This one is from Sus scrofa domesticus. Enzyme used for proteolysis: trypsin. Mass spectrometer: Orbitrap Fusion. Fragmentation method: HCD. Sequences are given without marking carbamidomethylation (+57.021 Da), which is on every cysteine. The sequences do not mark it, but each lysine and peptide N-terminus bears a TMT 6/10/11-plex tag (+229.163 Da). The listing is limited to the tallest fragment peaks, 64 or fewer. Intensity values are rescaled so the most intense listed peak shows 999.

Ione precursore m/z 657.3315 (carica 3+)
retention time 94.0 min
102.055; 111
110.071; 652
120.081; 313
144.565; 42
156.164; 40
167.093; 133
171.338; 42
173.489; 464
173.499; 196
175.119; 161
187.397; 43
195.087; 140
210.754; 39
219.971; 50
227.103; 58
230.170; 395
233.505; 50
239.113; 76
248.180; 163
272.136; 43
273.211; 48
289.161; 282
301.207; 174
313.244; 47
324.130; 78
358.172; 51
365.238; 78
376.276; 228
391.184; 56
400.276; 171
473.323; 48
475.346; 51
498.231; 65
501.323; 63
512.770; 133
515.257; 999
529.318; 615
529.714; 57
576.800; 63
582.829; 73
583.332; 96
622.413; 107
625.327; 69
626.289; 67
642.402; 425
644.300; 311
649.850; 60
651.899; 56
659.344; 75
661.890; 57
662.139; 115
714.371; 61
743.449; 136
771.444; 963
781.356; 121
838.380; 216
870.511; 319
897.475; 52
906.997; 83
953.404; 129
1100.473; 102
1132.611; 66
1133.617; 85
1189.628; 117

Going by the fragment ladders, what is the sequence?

For precursor m/z 657.3315 and charge 3+: neutral mass 1968.973 Da.

y fragments, read from the C-terminus, starting with one water and one proton (19.018):
y1 175.119: +156.101 = R
y? 289.161: +114.042 = maybe N, or G + G
y? 515.257: +226.096 = a gap that may be E + P (this step gives no order)
y? 644.300: +129.043 = E
y? 781.356: +137.056 = H
y? 838.380: +57.024 = G
y? 953.404: +115.024 = D
y? 1100.473: +147.069 = F
What remains between the final y ion and the whole peptide (MH+)? 869.51 = a gap that this step does not resolve

b series, read from the N-terminus, starting from a proton (1.007):
b1 301.207: +300.200 = A with the terminal +229.16
b2 400.276: +99.069 = V
b3 529.318: +129.042 = E
b4 642.402: +113.084 = L/I
b5 771.444: +129.042 = E
b6 870.511: +99.067 = V
b8 1132.611: +262.100 = a gap that may be D + F, or M + M (this step gives no order)
b9 1189.628: +57.017 = G

So far the sequence reads AVELEVFDGHE(226.096 Da)(114.042 Da)R, with masses in place of the unread parts. L stands for leucine or isoleucine, which have the same mass.

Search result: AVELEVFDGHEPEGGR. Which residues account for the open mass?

226.096: PE, 226.095 by calculation
114.042: GG, 114.043 by calculation
Peptide mass: 1968.974 Da (calculated).

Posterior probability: 0.99
Explained peaks: 175.119 y1, 289.161 y3, 515.257 y5, 644.300 y6, 781.356 y7, 391.184 y7^2+, 838.380 y8, 953.404 y9, 1100.473 y10, 301.207 b1, 400.276 b2, 529.318 b3, 642.402 b4, 771.444 b5, 870.511 b6, 1132.611 b8, 1189.628 b9, 272.136 y3-NH3, 498.231 y5-NH3, 626.289 y6-H2O, 273.211 a1, 501.323 a3, 743.449 a5, 167.093 int(GH-CO), 195.087 int(GH), 227.103 int(EP), 324.130 int(GHE), 102.055 imm(E), 110.071 imm(H), 120.081 imm(F), 230.170 cleaved tag, 1133.617 b8 iso1